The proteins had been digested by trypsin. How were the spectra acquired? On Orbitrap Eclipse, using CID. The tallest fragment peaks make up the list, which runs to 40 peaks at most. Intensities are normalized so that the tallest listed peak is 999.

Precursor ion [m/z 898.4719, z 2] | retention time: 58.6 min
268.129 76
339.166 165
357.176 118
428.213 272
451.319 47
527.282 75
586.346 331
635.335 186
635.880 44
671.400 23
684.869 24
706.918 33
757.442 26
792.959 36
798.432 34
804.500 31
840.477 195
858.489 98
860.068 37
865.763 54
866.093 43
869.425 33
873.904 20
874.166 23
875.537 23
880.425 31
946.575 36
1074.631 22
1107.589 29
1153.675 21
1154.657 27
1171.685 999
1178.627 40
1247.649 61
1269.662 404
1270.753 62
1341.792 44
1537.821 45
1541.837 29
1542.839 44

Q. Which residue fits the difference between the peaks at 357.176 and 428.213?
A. The gap equals 71.037 and corresponds to alanine (A), which has a residue mass of 71.037.

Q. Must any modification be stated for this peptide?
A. Yes. Mods: acetylation on the N-terminus, phosphorylation on S15 and a TMTpro tag on K16.

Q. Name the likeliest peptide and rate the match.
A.
1) (+42.01)-AATAAVPGAAAGRAS(+79.97)K(+304.21) - 0.99

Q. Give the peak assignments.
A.
y1 451.319
y10 1269.662
y10²⁺ 635.335
y11²⁺ 684.869
b4 357.176
b5 428.213
b6 527.282
b13 1107.589
b14 1178.627
y5-H3PO4 804.500
y6-H3PO4 875.537
y7-H3PO4 946.575
y9-H3PO4 1074.631
y10-H3PO4 1171.685
y10-H3PO4²⁺ 586.346
y11-H3PO4 1270.753
y11-H3PO4²⁺ 635.880
y12-H3PO4 1341.792
y12-H3PO4²⁺ 671.400
y13-H3PO4²⁺ 706.918
y14-H3PO4²⁺ 757.442
y15-H3PO4²⁺ 792.959
b3-H2O 268.129
b4-H2O 339.166
b15-H3PO4 1247.649